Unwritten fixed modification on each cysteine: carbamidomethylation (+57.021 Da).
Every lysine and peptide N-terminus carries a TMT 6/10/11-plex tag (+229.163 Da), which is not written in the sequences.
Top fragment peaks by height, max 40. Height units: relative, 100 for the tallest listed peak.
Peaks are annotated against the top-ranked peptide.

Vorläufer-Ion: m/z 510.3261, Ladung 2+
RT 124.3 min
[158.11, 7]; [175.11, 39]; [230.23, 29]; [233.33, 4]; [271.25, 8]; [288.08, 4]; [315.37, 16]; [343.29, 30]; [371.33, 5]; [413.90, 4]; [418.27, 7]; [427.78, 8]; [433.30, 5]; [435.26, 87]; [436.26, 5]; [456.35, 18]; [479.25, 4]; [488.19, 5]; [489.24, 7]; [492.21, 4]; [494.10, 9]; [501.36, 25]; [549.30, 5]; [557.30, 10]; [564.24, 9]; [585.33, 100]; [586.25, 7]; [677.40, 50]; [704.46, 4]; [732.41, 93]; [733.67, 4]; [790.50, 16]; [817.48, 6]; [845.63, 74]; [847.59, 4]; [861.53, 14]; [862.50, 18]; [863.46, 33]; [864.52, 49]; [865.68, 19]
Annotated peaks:
564.24  y5+
677.40  y6+
343.29  b1+
456.35  b2+
315.37  a1+
501.36  prec-H2O++
Call: ILPTHPL
Estimated confidence: 0.40
Alternatives: LLPTHPL 0.40
I/L variants: identical fragment masses.
Observed mass: 1018.638 Da

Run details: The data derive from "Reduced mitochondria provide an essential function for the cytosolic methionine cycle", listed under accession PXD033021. The specimen is from Paratrimastix pyriformis. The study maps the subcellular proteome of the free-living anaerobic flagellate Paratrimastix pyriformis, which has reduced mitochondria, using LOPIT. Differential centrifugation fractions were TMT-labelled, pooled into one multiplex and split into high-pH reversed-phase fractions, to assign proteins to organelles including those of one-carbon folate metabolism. The sample: material: cells; tmt channels: differential centrifugation subcellular fractions (LOPIT). Enzyme: trypsin. The measurements used Orbitrap Fusion as the mass spectrometer and CID for fragmentation. MS2 resolution: low (0.5 m/z tolerance).